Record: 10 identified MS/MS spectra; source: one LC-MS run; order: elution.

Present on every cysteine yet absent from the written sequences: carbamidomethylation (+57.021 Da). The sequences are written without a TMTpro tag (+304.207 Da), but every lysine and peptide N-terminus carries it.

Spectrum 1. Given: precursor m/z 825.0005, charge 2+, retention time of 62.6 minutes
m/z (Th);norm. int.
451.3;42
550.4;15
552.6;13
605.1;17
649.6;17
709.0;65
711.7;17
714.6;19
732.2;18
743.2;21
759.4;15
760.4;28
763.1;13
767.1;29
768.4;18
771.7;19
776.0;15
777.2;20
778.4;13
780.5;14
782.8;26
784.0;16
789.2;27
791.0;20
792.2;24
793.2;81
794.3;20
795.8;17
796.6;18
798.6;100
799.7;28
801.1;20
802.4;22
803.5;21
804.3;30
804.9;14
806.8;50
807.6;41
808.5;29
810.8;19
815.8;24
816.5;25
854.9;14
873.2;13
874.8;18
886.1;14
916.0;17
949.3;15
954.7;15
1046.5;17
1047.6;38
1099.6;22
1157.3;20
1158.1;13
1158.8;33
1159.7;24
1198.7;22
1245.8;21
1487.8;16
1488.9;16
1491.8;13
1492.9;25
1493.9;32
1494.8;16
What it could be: {"VFYTGQVVK": "90%"}
Molecular formula: C66[13C]14H127N13[15N]4O19
Monoisotopic mass: 1647.9845 Da
Share of listed intensity explained: 10%
Protein: Protein RRP5 homolog (PDCD11, Q14690)
Peak assignments: 451.3 y1, 1099.6 b7, 1198.7 b8, 1245.8 y8, 714.6 b3, 649.6 y3, 550.4 y2

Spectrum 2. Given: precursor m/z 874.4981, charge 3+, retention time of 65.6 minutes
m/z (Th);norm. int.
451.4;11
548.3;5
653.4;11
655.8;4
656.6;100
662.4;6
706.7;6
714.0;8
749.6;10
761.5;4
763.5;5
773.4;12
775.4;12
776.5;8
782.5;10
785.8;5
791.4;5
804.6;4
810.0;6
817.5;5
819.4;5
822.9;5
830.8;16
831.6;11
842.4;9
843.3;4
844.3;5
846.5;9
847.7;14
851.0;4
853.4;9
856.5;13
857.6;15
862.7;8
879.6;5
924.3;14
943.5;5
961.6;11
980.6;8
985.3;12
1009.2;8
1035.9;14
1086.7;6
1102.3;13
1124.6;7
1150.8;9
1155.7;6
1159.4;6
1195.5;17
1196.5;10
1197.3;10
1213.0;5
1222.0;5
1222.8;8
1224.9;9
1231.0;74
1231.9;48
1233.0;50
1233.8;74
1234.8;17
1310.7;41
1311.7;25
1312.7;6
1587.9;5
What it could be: {"NWGLSVYADKPETTK": "99%"}
Molecular formula: C101[13C]21H192N22[15N]6O34
Monoisotopic mass: 2620.4682 Da
Share of listed intensity explained: 38%
Protein: Alpha-1-acid glycoprotein 1 (ORM1, P02763)
Peak assignments: 656.6 y6^2, 1310.7 b9, 1195.5 b8, 1035.9 b13^2, 924.3 y11^2, 1102.3 y14^2, 775.4 b4, 985.3 b12^2, 653.4 y3, 961.6 b6, 451.4 y1, 749.6 y8^2, 782.5 y4, 1196.5 b8 M+1, 714.0 y7^2, 980.6 y12^2, 1009.2 y13^2, 1124.6 b7, 662.4 b3, 943.5 b6-H2O, 879.6 y5, 655.8 b9^2

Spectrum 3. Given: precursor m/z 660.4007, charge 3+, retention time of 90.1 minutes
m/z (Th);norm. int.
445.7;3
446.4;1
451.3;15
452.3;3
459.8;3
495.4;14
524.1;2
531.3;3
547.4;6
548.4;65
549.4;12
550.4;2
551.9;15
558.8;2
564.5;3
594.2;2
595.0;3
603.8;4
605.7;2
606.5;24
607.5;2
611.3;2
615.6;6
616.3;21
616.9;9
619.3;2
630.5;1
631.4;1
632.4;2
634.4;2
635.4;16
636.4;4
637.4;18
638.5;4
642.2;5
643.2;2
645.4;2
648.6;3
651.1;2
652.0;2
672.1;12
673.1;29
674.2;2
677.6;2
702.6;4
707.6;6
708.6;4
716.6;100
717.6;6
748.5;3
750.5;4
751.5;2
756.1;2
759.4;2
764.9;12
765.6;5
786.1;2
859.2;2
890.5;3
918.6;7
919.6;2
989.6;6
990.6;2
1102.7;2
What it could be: {"VLQNMVLELSPK": "99%"}
Molecular formula: C77[13C]14H157N17[15N]4O24S
Monoisotopic mass: 1978.1782 Da
Share of listed intensity explained: 64%
Protein: Nesprin-2 (SYNE2, Q8WXH0)
Peak assignments: 716.6 b10^2, 548.4 y2, 673.1 b9^2, 616.3 b8^2, 635.4 y3, 551.9 b7^2, 451.3 y1, 495.4 b6^2, 764.9 b11^2, 549.4 y2 M+1, 989.6 b6, 636.4 y3 M+1, 531.3 y2-NH3, 890.5 b5, 748.5 y4, 452.3 y1 M+1, 1102.7 b7

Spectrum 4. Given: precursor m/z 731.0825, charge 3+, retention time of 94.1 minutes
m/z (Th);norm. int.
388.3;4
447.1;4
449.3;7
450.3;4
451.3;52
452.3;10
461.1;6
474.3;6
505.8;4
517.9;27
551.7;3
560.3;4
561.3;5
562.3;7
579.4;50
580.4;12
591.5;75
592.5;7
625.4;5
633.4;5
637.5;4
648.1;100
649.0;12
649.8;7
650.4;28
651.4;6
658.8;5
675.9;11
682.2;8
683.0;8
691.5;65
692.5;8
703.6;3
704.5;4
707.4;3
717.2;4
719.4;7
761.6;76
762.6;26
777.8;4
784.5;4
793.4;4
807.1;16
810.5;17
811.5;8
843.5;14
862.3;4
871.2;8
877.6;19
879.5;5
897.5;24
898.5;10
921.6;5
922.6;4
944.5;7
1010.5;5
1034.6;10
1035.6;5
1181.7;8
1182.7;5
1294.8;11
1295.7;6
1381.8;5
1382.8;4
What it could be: {"SLSSLELFLSCAQK": "99%"}
Molecular formula: C85[13C]14H165N19[15N]4O29S
Monoisotopic mass: 2190.2215 Da
Share of listed intensity explained: 67%
Protein: Coiled-coil domain-containing protein 91 (CCDC91, Q7Z6B0)
Peak assignments: 648.1 b9^2, 591.5 b8^2, 691.5 b10^2, 451.3 y1, 579.4 y2, 650.4 y3, 517.9 b7^2, 897.5 y5, 810.5 y4, 807.1 b12^2, 580.4 y2 M+1, 1294.8 b9, 898.5 y5 M+1, 452.3 y1 M+1, 1034.6 b7, 1181.7 b8, 871.2 b13^2, 811.5 y4 M+1, 562.3 y2-NH3, 449.3 y5^2, 1295.7 b9 M+1, 1182.7 b8 M+1, 1010.5 y6, 921.6 b6, 1035.6 b7 M+1, 1381.8 b10, 879.5 y5-H2O, 633.4 y3-NH3, 561.3 y2-H2O, 505.8 y6^2, 793.4 y4-NH3, 1382.8 b10 M+1

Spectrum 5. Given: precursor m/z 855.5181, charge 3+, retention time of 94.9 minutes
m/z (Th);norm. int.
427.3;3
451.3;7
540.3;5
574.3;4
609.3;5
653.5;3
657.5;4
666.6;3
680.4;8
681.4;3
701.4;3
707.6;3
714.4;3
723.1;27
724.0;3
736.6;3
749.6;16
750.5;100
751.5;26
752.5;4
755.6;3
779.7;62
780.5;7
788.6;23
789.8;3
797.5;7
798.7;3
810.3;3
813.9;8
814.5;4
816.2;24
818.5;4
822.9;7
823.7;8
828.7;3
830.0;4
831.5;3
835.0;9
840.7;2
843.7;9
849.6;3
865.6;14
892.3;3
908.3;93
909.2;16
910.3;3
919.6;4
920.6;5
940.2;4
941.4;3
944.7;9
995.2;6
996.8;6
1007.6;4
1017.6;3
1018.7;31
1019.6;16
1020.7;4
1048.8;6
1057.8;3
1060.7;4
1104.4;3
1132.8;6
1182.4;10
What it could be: {"SIVTTLVPSELISAVPTTK": "90%"}
Molecular formula: C104[13C]14H204N22[15N]4O35
Monoisotopic mass: 2563.5334 Da
Share of listed intensity explained: 59%
Protein: Nuclear receptor coactivator 6 (NCOA6, Q14686)
Peak assignments: 750.5 y4, 908.3 b15^2, 779.7 b12^2, 1018.7 b7, 723.1 b11^2, 751.5 y4 M+1, 788.6 b5-H2O, 1019.6 b7 M+1, 451.3 y1, 920.6 y6, 919.6 b6, 1007.6 y7, 831.5 y5-H2O, 653.5 y3, 789.8 b5-H2O M+1

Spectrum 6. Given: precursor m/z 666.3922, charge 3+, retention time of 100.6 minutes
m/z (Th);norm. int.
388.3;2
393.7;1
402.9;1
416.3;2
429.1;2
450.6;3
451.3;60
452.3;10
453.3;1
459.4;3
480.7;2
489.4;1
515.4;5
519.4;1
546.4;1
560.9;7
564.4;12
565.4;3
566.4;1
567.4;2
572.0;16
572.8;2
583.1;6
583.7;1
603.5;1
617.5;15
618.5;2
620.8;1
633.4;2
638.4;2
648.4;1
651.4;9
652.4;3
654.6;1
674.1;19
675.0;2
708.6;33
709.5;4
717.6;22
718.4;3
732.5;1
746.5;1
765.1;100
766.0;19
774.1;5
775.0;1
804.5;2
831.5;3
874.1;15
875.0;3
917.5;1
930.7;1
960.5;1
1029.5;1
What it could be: {"INEAVECLLSLK": "99%"}
Molecular formula: C76[13C]14H155N17[15N]4O26S
Monoisotopic mass: 1996.1524 Da
Share of listed intensity explained: 72%
Protein: Bifunctional glutamate/proline--tRNA ligase (EPRS1, P07814)
Peak assignments: 765.1 b11-H2O^2, 451.3 y1, 708.6 b10-H2O^2, 717.6 b10^2, 674.1 b9^2, 617.5 b8^2, 564.4 y2, 452.3 y1 M+1, 651.4 y3, 560.9 b7^2, 515.4 b2-NH3, 774.1 b11^2, 565.4 y2 M+1, 831.5 b5, 652.4 y3 M+1

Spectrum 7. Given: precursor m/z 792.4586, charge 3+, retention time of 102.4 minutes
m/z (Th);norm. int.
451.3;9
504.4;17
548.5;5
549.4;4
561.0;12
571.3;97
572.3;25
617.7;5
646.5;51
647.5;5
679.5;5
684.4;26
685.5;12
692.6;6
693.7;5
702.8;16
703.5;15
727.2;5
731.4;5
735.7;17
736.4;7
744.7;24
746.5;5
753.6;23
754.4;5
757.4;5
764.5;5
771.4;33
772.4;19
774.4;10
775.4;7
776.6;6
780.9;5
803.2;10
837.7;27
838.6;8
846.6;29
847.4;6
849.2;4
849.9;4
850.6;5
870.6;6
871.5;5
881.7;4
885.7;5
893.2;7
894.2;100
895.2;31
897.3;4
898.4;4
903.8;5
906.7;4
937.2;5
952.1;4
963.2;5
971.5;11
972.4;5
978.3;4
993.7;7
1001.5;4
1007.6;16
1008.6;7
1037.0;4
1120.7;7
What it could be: {"ALNAGYILNGLTVSIPGLER": "90%"}
Molecular formula: C101[13C]7H180N26[15N]2O31
Monoisotopic mass: 2374.3545 Da
Share of listed intensity explained: 68%
Protein: Coatomer subunit gamma-1 (COPG1, Q9Y678)
Peak assignments: 894.2 b15-H2O^2, 571.3 y5, 646.5 b10^2, 771.4 y7, 846.6 b14^2, 837.7 b14-H2O^2, 684.4 y6, 572.3 y5 M+1, 744.7 b12-H2O^2, 753.6 b12^2, 772.4 y7 M+1, 504.4 b7^2, 1007.6 b7, 702.8 b11^2, 685.5 y6 M+1, 561.0 b8^2, 971.5 y9, 803.2 b13^2, 1120.7 b8, 1008.6 b7 M+1, 870.6 y8, 731.4 b5, 972.4 y9 M+1

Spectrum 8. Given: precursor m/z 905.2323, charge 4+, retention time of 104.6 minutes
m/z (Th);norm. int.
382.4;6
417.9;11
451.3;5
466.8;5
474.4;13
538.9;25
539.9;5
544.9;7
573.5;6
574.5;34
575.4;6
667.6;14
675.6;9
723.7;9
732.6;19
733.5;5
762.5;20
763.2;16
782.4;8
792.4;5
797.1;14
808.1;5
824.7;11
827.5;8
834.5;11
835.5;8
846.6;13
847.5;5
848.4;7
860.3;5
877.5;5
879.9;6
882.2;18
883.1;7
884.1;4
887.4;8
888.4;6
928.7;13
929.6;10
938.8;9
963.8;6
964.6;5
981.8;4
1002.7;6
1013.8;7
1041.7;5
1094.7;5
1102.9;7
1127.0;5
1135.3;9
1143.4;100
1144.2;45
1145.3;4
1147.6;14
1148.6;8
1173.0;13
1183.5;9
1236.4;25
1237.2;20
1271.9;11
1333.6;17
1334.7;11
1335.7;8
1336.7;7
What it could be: {"AGVCAALEAWPALQIAVENGFGGVHSQEK": "99%"}
Molecular formula: C149[13C]14H255N39[15N]4O47S
Monoisotopic mass: 3616.8957 Da
Share of listed intensity explained: 64%
Protein: Pre-rRNA-processing protein TSR2 homolog (TSR2, Q969E8)
Peak assignments: 1143.4 y19^2, 574.5 b9^2, 1236.4 y20^2, 538.9 b8^2, 762.5 y19^3, 732.6 y11^2, 882.2 y14^2, 1333.6 b10, 763.2 b5, 667.6 b10^2, 797.1 y12^2, 1147.6 b9, 928.7 b15^2, 846.6 y13^2, 474.4 b7^2, 1334.7 b10 M+1, 1271.9 y21^2, 824.7 y20^3, 834.5 b6, 417.9 b6^2, 938.8 y15^2, 675.6 y10^2, 1135.3 b19^2, 1148.6 b9 M+1, 835.5 b6 M+1, 544.9 y7^2, 1002.7 y16^2, 466.8 y5^2, 1094.7 y18^2, 451.3 y1

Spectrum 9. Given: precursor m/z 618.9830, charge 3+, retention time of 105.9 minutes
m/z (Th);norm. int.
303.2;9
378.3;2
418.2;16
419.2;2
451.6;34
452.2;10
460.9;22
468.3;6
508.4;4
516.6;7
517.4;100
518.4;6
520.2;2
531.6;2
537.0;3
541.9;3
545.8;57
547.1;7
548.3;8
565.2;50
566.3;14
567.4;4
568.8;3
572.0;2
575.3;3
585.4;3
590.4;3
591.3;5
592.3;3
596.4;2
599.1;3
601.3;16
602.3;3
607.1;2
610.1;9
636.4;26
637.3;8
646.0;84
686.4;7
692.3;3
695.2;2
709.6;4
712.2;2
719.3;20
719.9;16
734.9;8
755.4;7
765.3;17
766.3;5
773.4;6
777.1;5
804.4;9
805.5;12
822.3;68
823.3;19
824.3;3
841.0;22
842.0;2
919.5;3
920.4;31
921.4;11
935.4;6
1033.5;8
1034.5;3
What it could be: {"SFFSFLGEAFDGAR": "99%"}
Molecular formula: C81[13C]7H124N18[15N]2O24
Monoisotopic mass: 1853.9273 Da
Share of listed intensity explained: 80%
Peak assignments: 517.4 b6^2, 646.0 b9^2, 822.3 y8, 545.8 b7^2, 565.2 y5, 920.4 b5, 636.4 y6, 460.9 b5^2, 841.0 b13^2, 719.3 b10^2, 823.3 y8 M+1, 765.3 y7, 601.3 b8-H2O^2, 418.2 y4, 566.3 y5 M+1, 805.5 b12^2, 921.4 b5 M+1, 804.4 y8-H2O, 303.2 y3, 1033.5 b6, 548.3 y5-NH3, 637.3 y6 M+1, 755.4 b4-H2O, 686.4 b3, 773.4 b4, 468.3 y9^2, 935.4 y9, 766.3 y7 M+1, 541.9 y10^2, 585.4 y11^2, 1034.5 b6 M+1, 419.2 y4 M+1

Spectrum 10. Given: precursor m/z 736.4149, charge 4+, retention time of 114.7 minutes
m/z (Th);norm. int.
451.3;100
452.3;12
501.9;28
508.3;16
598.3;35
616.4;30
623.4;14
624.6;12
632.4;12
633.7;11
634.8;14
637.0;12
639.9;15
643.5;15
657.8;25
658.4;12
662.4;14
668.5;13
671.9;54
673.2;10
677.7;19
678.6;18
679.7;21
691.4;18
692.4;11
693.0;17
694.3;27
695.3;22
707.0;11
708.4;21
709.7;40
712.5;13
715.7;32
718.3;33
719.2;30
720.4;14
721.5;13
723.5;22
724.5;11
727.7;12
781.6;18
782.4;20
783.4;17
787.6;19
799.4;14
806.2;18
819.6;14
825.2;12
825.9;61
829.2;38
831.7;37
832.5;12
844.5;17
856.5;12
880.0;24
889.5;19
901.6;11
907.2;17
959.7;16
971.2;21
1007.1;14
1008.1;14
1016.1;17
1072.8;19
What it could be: {"DVIEQLQTTQTIQDILSNFK": "99%"}
Molecular formula: C118[13C]14H218N28[15N]4O42
Monoisotopic mass: 2941.6257 Da
Share of listed intensity explained: 28%
Protein: TAF5-like RNA polymerase II p300/CBP-associated factor-associated factor 65 kDa subunit 5L (TAF5L, O75529)
Peak assignments: 451.3 y1, 829.2 b12-H2O^2, 598.3 y2, 971.2 y14^2, 889.5 b5, 1072.8 b16^2, 781.6 b11^2, 806.2 y11^2, 907.2 y13^2, 1016.1 b15^2, 959.7 b14^2, 799.4 y4, 712.5 y3, 632.4 b3, 452.3 y1 M+1, 856.5 y12^2

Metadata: Taxon: Homo sapiens. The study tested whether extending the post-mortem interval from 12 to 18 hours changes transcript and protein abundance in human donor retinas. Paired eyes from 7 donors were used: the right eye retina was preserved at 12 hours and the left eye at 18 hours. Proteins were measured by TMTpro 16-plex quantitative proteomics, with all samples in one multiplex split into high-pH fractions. The protein sample was treated with trypsin for digestion. How were the spectra acquired? On Orbitrap Eclipse, using CID. The fragment scans are low resolution (about ±0.5 m/z).